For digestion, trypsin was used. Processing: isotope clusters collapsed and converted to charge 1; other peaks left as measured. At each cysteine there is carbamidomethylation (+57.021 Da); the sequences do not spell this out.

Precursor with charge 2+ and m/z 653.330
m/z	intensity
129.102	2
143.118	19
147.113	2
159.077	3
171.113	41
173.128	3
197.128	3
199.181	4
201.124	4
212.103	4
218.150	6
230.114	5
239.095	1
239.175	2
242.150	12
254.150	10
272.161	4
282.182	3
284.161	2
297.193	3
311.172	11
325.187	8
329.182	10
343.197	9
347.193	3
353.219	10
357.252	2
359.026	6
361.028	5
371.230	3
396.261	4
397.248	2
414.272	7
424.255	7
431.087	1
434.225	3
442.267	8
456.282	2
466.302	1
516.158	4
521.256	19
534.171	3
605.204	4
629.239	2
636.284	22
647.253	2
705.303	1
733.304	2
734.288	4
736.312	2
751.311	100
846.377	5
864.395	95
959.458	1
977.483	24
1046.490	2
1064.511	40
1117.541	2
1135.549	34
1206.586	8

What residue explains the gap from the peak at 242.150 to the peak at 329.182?
Observed 87.032, residue mass 87.032, matched to serine (S).

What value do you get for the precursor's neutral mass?
M = (m/z − 1.00728) × 2 = 1304.645 Da.

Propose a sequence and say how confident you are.
* VAASLIN[Deamidated]DSSEAK	99%

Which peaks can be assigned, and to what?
[(147.11, "y1"), (218.15, "y2"), (347.19, "y3"), (434.23, "y4"), (521.26, "y5"), (636.28, "y6"), (751.31, "y7"), (864.40, "y8"), (977.48, "y9"), (1064.51, "y10"), (1135.55, "y11"), (1206.59, "y12"), (171.11, "b2"), (242.15, "b3"), (329.18, "b4"), (442.27, "b5"), (129.10, "y1-H2O"), (201.12, "y2-NH3"), (733.30, "y7-H2O"), (734.29, "y7-NH3"), (846.38, "y8-H2O"), (1117.54, "y11-H2O"), (311.17, "b4-H2O"), (424.26, "b5-H2O"), (143.12, "a2"), (414.27, "a5"), (159.08, "internal AS"), (212.10, "internal AAS-H2O"), (230.11, "internal AAS"), (254.15, "internal ASL-H2O"), (272.16, "internal ASL"), (343.20, "internal AASL")]

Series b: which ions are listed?
b2, b3, b4 and b5.